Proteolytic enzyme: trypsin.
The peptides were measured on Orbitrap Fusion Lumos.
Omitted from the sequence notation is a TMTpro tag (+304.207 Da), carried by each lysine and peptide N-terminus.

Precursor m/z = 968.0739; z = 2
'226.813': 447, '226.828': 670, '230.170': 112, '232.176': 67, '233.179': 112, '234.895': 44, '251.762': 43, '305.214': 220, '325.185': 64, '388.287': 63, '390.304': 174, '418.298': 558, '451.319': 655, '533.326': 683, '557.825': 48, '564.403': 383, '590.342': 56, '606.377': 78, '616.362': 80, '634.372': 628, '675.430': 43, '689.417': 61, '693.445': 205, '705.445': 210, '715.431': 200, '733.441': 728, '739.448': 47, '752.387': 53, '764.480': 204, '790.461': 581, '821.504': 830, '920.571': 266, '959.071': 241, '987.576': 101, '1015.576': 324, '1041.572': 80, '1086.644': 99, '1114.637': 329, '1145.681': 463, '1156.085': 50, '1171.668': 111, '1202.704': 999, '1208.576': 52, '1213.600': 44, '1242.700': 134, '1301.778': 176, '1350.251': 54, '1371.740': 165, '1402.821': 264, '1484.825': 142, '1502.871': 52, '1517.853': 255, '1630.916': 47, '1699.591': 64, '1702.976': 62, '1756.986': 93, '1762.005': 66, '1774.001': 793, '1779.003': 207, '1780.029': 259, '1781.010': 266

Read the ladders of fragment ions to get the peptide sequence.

The precursor is at m/z 968.0739, its charge is 2+, and its neutral mass is 1934.133 Da.

Reading from the C-terminal end, the y series starts at water plus a proton (19.018):
y1 451.319: +432.301 = K(+304.21)
y2 564.403: +113.084 = L/I
y3 693.445: +129.042 = E
y4 764.480: +71.035 = A
y5 821.504: +57.024 = G
y6 920.571: +99.067 = V
y8 1145.681: +225.110 = a mass that would fit P + Q
y9 1202.704: +57.023 = G
y10 1301.778: +99.074 = V
y11 1402.821: +101.043 = T
y12 1517.853: +115.032 = D
Beyond the last y ion, up to the whole peptide (MH+): 417.29 = L/I with the terminal +304.21

b series | from N-terminus | start H+ (1.007):
b1 418.298: +417.291 = L/I with the terminal +304.21
b2 533.326: +115.028 = D
b3 634.372: +101.046 = T
b4 733.441: +99.069 = V
b5 790.461: +57.020 = G
b7 1015.576: +225.115 = a mass that would fit P + Q
b8 1114.637: +99.061 = V
b9 1171.668: +57.031 = G
b10 1242.700: +71.032 = A
b11 1371.740: +129.040 = E
b12 1484.825: +113.085 = L/I
Taking water and the last b ion from MH+ leaves 432.30 = K(+304.21)

That gives LDTVG[225.115]VGAELK; these steps do not settle the rest. L stands for leucine or isoleucine, which have the same mass.

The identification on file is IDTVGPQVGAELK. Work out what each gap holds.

225.115 Da is PQ, whose residues add up to 225.111.
The peptide's calculated mass is 1934.133 Da.

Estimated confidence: 99%
Labelled peaks:
305.214 → whole tag
325.185 → internal-PQV
390.304 → a1
418.298 → b1
451.319 → y1
533.326 → b2
564.403 → y2
606.377 → a3
616.362 → b3-H2O
634.372 → b3
675.430 → y3-H2O
693.445 → y3
705.445 → a4
715.431 → b4-H2O
733.441 → b4
764.480 → y4
790.461 → b5
821.504 → y5
920.571 → y6
959.071 → prec-H2O++
987.576 → a7
1015.576 → b7
1086.644 → a8
1114.637 → b8
1145.681 → y8
1171.668 → b9
1202.704 → y9
1242.700 → b10
1301.778 → y10
1371.740 → b11
1402.821 → y11
1484.825 → b12
1517.853 → y12